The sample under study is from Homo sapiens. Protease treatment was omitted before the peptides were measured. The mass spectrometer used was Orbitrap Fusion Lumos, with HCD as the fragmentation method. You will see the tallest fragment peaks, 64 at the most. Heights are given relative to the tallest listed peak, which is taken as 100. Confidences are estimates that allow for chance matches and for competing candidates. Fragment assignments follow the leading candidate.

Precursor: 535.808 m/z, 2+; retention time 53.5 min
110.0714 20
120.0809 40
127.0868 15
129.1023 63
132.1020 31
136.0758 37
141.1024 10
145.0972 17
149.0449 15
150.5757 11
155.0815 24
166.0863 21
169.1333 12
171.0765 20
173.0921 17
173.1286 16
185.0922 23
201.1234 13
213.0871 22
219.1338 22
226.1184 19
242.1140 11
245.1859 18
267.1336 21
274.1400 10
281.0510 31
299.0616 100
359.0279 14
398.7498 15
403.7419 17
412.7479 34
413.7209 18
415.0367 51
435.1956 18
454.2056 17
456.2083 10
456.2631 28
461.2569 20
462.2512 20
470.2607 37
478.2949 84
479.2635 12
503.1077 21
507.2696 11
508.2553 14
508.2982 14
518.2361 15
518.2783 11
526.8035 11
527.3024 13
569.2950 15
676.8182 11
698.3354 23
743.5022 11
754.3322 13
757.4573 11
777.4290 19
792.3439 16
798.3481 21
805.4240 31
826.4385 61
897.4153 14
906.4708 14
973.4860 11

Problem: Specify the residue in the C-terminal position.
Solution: Leucine or isoleucine, i.e. L/I.

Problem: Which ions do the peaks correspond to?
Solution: {"132.10": "y1", "185.09": "a2", "213.09": "b2", "245.19": "y2", "413.72": "b7++", "456.21": "b4", "461.26": "b8-H2O++", "470.26": "b8++", "478.29": "y8++", "526.80": "precursor-H2O++", "527.30": "precursor-H2O++ iso1", "569.30": "b5", "698.34": "b6", "743.50": "y6", "826.44": "b7"}

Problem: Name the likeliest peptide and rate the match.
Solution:
- DPDKIEKIL: 98%

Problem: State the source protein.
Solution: tRNA-dihydrouridine(20) synthase [NAD(P)+]-like (DUS2, Q9NX74), residues 133 to 141.

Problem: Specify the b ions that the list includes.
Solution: b2, b4, b5, b6, b7 and b8.

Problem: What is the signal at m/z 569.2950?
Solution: The signal at m/z 569.2950 is annotated b5: the first 5 residues (DPDKI), charge 1+.

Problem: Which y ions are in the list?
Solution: y1, y2, y6 and y8.